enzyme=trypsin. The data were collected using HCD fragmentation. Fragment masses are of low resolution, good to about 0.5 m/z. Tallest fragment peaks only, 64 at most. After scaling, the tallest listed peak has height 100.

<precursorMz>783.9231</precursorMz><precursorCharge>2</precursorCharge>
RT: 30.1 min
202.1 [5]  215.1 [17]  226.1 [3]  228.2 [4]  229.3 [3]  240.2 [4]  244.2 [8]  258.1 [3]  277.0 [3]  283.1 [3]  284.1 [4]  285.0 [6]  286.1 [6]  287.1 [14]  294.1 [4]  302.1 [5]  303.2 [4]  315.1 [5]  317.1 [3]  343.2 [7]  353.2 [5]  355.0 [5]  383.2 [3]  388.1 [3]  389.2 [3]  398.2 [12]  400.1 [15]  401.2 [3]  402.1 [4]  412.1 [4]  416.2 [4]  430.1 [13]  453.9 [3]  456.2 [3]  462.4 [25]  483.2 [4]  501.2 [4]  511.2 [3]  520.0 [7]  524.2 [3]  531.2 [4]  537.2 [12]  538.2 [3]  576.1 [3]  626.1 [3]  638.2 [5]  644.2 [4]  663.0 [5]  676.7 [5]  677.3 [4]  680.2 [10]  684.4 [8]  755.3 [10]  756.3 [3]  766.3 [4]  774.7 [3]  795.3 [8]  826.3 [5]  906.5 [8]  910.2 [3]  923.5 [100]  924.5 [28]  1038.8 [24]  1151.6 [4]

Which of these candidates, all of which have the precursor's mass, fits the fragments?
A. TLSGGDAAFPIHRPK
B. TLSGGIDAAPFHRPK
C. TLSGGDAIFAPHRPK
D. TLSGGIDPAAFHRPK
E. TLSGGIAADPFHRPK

D
Ion types: b and y; matched: 11 for A, 15 for B, 11 for C, 17 for D and 12 for E.

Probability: 99%
Identified fragments: {"244.2": "y2", "400.1": "y3", "537.2": "y4", "684.4": "y5", "755.3": "y6", "826.3": "y7", "923.5": "y8", "462.4": "y8^2", "1151.6": "y10", "215.1": "b2", "302.1": "b3", "416.2": "b5", "644.2": "b7", "226.1": "y2-H2O", "383.2": "y3-NH3", "906.5": "y8-NH3", "284.1": "b3-H2O", "398.2": "b5-H2O", "511.2": "b6-H2O", "388.1": "a5", "501.2": "a6", "401.2": "y3 isotope", "538.2": "y4 isotope", "756.3": "y6 isotope", "924.5": "y8 isotope"}